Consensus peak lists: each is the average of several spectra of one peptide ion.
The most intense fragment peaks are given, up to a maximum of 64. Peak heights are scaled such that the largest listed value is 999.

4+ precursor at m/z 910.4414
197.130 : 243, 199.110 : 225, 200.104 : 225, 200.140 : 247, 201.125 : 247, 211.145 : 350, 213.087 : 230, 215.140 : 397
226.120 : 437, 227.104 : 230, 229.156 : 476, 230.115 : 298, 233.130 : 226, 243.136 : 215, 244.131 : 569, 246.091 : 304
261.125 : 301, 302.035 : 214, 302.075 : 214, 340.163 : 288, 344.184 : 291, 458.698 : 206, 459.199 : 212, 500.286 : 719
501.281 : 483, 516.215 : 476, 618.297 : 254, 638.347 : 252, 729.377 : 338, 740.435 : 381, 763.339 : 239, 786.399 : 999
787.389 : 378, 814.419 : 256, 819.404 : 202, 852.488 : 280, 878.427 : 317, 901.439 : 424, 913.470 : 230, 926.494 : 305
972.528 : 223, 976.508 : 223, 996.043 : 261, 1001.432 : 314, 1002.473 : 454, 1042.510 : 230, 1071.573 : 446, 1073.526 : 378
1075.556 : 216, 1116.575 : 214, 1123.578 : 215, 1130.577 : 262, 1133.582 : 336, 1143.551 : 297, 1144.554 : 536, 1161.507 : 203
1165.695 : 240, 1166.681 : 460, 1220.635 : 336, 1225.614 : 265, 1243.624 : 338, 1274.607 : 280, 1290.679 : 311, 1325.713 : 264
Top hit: TTVFVKDLNDFATVN(+0.98)ATYEAFFTEHNATFPAR
Confidence: low
Annotation:
501.281	b9-17(2+)
763.339	y20(3+)
819.404	y14(2+)
913.470	y8
1042.510	y9
1116.575	b10-17
1133.582	b10
1143.551	y10
1144.554	y20(2+)

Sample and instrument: Sample species: Escherichia coli. Precursor fragmentation: HCD.